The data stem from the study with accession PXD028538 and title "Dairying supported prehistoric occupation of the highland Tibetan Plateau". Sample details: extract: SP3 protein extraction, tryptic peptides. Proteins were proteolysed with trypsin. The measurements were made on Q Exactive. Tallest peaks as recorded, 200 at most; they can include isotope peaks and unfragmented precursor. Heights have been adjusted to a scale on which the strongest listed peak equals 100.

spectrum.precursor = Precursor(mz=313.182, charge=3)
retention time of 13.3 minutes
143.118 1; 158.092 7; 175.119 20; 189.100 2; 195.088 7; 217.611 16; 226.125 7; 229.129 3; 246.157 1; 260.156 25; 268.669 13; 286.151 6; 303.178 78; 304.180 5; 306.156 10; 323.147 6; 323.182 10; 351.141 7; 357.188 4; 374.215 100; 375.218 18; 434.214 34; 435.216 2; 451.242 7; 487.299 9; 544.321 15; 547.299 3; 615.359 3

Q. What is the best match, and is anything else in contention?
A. KGHAGLAGAR
P(correct): 0.99

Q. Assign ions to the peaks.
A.
mz,ion
158.092,y1-NH3
175.119,y1
189.100,b4-NH3(2+)
195.088,internal-GH
217.611,b5-NH3(2+)
226.125,b5(2+)
229.129,y2-NH3
246.157,y2
286.151,y3-NH3
303.178,y3
304.180,y3 13C
306.156,b3-NH3
323.147,internal-GHAG
323.182,b3
357.188,y4-NH3
374.215,y4
375.218,y4 13C
434.214,b5-NH3
435.216,b5-NH3 13C
451.242,b5
487.299,y5
544.321,y6
547.299,b6-NH3
615.359,y7

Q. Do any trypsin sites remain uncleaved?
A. The count is 1, after K1.

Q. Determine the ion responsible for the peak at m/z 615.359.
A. The peak at m/z 615.359 belongs to y7, i.e. the last 7 residues (AGLAGAR), charge 1+.